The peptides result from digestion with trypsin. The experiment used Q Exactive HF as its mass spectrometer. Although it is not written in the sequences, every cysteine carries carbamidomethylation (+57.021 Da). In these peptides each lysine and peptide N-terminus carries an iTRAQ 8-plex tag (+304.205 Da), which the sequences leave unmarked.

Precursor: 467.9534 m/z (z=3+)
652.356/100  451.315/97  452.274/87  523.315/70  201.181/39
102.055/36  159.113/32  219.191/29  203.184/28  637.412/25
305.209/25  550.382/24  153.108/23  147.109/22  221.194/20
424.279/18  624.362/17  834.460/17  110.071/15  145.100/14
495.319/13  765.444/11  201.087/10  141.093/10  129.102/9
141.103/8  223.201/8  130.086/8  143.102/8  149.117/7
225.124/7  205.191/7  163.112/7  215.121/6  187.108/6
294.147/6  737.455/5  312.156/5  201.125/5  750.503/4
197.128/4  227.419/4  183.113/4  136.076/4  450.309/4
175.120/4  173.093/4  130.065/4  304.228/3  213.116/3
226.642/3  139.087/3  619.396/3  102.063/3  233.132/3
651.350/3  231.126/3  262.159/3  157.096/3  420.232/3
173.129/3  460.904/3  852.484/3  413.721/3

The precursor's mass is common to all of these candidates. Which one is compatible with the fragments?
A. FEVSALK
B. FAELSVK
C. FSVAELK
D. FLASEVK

Best fit: B
Matched fragment ions of the b and y series: 2 for A, 9 for B, 2 for C and 4 for D.

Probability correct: 0.99
Fragment ions:
mz,ion
451.315,y1
550.382,y2
637.412,y3
750.503,y4
452.274,b1
523.315,b2
652.356,b3
765.444,b4
852.484,b5
619.396,y3-H2O
834.460,b5-H2O
424.279,a1
495.319,a2
624.362,a3
159.113,int SV-CO
173.093,int AE-CO
187.108,int SV
201.087,int AE
102.055,imm. E
305.209,intact tag